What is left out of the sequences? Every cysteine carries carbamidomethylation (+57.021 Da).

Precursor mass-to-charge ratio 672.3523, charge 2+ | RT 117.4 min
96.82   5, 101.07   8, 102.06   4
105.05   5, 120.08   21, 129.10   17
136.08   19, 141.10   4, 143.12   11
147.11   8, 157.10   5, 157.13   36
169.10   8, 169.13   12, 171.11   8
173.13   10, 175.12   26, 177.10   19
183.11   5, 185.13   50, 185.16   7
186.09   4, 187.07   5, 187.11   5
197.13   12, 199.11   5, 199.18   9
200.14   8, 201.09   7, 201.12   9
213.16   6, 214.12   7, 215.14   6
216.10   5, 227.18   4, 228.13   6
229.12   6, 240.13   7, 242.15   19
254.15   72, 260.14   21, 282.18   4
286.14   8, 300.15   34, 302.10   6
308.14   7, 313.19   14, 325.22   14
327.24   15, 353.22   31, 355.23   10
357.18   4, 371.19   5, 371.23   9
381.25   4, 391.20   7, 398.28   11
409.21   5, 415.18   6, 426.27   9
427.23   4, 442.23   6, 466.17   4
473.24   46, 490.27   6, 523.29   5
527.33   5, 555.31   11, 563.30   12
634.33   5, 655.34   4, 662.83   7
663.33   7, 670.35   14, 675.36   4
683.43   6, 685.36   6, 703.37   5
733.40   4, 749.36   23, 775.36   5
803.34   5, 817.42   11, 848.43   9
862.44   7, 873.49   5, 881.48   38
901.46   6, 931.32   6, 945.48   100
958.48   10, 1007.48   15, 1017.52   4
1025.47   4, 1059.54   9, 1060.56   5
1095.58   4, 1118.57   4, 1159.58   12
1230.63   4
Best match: IAS(fo)VPVGEAM(ox)LGR
Assignment confidence: good
Modifications: formylation on S3 and oxidation on M10; Calculated monoisotopic mass: 1342.6915 Da; Precursor mass error: -1.1 ppm; Cleavages seen: 7 of 12; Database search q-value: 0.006
Identified fragments: immonium E at 102.06, a2 at 157.13, y1 at 175.12, b2 at 185.13, internal PVG at 254.15, internal AS(fo)V at 286.14, b3 at 300.15, internal VPVG at 353.22, internal VGEA at 357.18, y9^2+ at 473.24, y5 at 563.30, y7-CH4SO at 685.36, y7 at 749.36, y8 at 848.43, y9-CH4SO at 881.48, y9 at 945.48, y11-CH4SO at 1095.58, y11 at 1159.58

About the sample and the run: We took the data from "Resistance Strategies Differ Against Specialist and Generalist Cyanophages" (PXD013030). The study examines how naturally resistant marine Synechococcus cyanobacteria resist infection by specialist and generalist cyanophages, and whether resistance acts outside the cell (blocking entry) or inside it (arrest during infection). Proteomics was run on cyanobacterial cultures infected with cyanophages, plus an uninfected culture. Recorded for this sample: organism: Synechococcus; treatment: cyanophage infection. Protein digestion was performed with trypsin. The spectra come from Q Exactive, and fragmentation was by HCD.